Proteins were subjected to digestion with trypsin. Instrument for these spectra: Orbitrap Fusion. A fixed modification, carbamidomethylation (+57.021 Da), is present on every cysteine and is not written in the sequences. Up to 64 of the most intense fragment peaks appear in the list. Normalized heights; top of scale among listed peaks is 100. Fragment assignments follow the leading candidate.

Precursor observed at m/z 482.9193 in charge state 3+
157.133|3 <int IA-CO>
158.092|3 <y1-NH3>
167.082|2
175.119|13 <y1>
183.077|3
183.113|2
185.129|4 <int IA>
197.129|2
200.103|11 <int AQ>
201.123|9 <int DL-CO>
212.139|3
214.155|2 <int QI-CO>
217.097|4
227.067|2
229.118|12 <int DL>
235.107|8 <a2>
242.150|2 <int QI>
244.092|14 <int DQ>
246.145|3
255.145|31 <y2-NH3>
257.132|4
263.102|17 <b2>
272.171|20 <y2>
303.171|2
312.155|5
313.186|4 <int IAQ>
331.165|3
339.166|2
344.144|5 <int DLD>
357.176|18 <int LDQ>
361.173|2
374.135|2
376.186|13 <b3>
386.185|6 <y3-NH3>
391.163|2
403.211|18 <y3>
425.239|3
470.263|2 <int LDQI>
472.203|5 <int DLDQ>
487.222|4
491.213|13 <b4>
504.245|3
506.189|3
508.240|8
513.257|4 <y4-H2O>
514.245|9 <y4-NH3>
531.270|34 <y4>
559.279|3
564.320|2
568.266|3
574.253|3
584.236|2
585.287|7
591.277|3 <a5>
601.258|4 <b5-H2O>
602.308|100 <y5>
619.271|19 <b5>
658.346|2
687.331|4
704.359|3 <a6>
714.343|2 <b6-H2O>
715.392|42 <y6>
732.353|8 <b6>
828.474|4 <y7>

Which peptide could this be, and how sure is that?
1. FDLDQIIAQMPR (99%)

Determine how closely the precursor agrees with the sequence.
m/z (calc) = 482.9185; error = +1.6 ppm.